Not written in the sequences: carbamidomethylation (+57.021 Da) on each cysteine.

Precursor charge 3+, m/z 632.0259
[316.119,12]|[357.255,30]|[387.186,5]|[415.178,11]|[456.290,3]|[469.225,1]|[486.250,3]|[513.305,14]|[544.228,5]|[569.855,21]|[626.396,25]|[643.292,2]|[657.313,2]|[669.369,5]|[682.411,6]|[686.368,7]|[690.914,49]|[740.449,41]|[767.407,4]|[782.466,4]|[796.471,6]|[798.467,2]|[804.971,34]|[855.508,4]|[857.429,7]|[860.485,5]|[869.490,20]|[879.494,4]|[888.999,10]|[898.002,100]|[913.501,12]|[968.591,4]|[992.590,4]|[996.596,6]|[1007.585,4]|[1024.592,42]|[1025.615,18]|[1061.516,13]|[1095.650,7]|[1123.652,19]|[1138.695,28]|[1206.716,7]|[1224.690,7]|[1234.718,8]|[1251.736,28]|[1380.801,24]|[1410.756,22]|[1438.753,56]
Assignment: VGEEVEILGLREGGVPLK [secure]
PTMs: none; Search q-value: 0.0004; Residues the ladder does not order: R11-G14, P16-K18
Interpreted peaks: 357.255: y3; 855.508: y8; 968.591: y9; 1025.615: y10; 513.305: y10^2; 1138.695: y11; 569.855: y11^2; 626.396: y12^2; 1380.801: y13; 690.914: y13^2; 740.449: y14^2; 804.971: y15^2; 869.490: y16^2; 898.002: y17^2; 415.178: b4; 643.292: b6; 1438.753: b14; 1007.585: y10-H2O; 682.411: y13-NH3^2; 796.471: y15-NH3^2; 860.485: y16-H2O^2; 888.999: y17-H2O^2; 387.186: a4; 1410.756: a14

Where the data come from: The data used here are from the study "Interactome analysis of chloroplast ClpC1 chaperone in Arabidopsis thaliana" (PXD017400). The sample derives from Arabidopsis thaliana. Conditions of this sample: material: rosette leaf, StrepTactin affinity eluate. Digestion enzyme: trypsin. Tandem mass spectra were obtained on Q Exactive.